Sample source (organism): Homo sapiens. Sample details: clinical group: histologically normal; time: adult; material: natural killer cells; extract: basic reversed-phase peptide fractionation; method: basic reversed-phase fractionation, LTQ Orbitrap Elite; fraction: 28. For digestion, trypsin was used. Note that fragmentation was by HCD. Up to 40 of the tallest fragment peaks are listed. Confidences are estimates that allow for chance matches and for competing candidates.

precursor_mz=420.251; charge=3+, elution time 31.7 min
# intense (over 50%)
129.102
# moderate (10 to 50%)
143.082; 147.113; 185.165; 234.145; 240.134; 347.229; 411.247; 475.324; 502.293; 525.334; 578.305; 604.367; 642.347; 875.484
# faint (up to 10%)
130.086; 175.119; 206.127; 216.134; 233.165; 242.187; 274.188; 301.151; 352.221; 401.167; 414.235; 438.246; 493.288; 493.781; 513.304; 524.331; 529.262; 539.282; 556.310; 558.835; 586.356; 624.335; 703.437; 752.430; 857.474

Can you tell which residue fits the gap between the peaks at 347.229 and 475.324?
For a gap of 128.095, the match is lysine (K), with residue mass 128.095.

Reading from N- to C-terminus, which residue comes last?
Lysine, i.e. K.

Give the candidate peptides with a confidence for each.
  (+43.01)-VLKGDVEKLSK [99%]

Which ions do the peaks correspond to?
147.113 = y1 +K; 234.145 = y2 +S; 347.229 = y3 +L; 475.324 = y4 +K; 604.367 = y5 +E; 703.437 = y6 +V; 352.221 = y6++; 875.484 = y8 +GD; 438.246 = y8++; 502.293 = y9++ +K; 558.835 = y10++ +L; 143.082 = b1 +(+43.01)-V; 556.310 = b5; 513.304 = b9++; 129.102 = y1-H2O; 130.086 = y1-NH3; 216.134 = y2-H2O; 586.356 = y5-H2O; 857.474 = y8-H2O; 493.288 = y9-H2O++; 493.781 = y9-NH3++; 539.282 = b5-NH3; 242.187 = internal-LK; 301.151 = internal-KGD; 401.167 = internal-GDVE; 414.235 = internal-LKGD